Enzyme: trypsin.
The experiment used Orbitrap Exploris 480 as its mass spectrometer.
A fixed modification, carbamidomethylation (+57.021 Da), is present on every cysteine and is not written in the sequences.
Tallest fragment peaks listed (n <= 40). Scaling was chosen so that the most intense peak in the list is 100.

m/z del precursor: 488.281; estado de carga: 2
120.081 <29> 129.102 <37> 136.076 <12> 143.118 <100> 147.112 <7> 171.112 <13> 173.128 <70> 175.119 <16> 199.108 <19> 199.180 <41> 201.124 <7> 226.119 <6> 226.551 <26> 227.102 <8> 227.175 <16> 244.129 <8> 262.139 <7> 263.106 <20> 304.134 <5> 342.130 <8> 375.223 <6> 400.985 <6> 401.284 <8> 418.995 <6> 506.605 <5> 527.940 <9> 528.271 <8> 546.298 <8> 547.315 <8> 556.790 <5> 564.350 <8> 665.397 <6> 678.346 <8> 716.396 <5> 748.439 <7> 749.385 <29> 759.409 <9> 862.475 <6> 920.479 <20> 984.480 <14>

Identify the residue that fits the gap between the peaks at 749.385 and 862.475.
Peak-to-peak difference 113.090; matches leucine or isoleucine (L/I), residue mass 113.084.

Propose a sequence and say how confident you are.
  LLAMTALDK, probability 99%

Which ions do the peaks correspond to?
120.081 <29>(n/a) 129.102 <37>(y1-H2O) 136.076 <12>(n/a) 143.118 <100>(n/a) 147.112 <7>(y1) 171.112 <13>(n/a) 173.128 <70>(n/a) 175.119 <16>(n/a) 199.108 <19>(n/a) 199.180 <41>(a2) 201.124 <7>(n/a) 226.119 <6>(n/a) 226.551 <26>(n/a) 227.102 <8>(n/a) 227.175 <16>(b2) 244.129 <8>(y2-H2O) 262.139 <7>(y2) 263.106 <20>(n/a) 304.134 <5>(AMT internal) 342.130 <8>(n/a) 375.223 <6>(y3) 400.985 <6>(n/a) 401.284 <8>(n/a) 418.995 <6>(n/a) 506.605 <5>(n/a) 527.940 <9>(n/a) 528.271 <8>(n/a) 546.298 <8>(n/a) 547.315 <8>(n/a) 556.790 <5>(n/a) 564.350 <8>(n/a) 665.397 <6>(n/a) 678.346 <8>(y6) 716.396 <5>(n/a) 748.439 <7>(n/a) 749.385 <29>(y7) 759.409 <9>(n/a) 862.475 <6>(y8) 920.479 <20>(n/a) 984.480 <14>(n/a)

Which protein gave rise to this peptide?
Anti-sigma factor antagonist (CBS1_02450, A0ABX5QQH5), residues 87 to 95.

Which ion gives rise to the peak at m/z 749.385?
Peak at m/z 749.385, assigned y7: the last 7 residues (AMTALDK), charge 1+.

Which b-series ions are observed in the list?
b2.